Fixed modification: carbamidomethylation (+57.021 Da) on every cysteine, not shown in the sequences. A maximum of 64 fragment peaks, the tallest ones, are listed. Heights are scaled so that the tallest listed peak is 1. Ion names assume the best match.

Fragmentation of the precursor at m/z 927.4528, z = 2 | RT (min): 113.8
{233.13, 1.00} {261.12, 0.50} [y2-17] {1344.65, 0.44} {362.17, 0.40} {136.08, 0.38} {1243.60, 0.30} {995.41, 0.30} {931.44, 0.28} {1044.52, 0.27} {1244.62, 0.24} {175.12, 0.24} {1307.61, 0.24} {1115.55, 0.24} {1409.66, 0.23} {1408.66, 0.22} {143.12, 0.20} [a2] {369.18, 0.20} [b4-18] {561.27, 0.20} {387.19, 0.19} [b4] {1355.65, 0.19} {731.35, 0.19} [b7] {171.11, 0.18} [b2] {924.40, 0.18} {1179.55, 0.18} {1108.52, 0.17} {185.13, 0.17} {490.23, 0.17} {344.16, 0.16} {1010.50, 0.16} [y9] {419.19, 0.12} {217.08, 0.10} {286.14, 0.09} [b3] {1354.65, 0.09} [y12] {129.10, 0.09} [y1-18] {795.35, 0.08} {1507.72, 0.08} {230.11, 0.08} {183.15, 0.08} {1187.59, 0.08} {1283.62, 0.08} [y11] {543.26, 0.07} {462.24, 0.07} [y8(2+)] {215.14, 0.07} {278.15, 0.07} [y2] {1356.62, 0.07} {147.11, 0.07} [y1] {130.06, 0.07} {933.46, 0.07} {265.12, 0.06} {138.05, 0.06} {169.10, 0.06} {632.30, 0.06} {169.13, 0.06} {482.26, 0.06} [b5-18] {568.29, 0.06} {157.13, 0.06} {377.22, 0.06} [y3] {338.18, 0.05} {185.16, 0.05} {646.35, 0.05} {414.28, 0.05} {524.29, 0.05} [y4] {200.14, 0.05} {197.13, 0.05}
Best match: GIDTIACISVNDAFVMK
Estimated confidence: 0.99
PTMs: only the fixed ones; Elemental formula: C80H132N20O26S2; Monoisotopic mass: 1852.9063 Da; Error: -8.2 ppm; Share of listed intensity explained: 23%; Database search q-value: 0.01

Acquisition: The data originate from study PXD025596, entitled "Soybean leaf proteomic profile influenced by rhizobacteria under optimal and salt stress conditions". The analysed material came from Glycine max. Recorded for this sample: material: leaf; setting: growth chamber, vermiculite; time: 28 days after planting. Digestion of the proteins employed trypsin. Spectra were acquired on Q Exactive HF.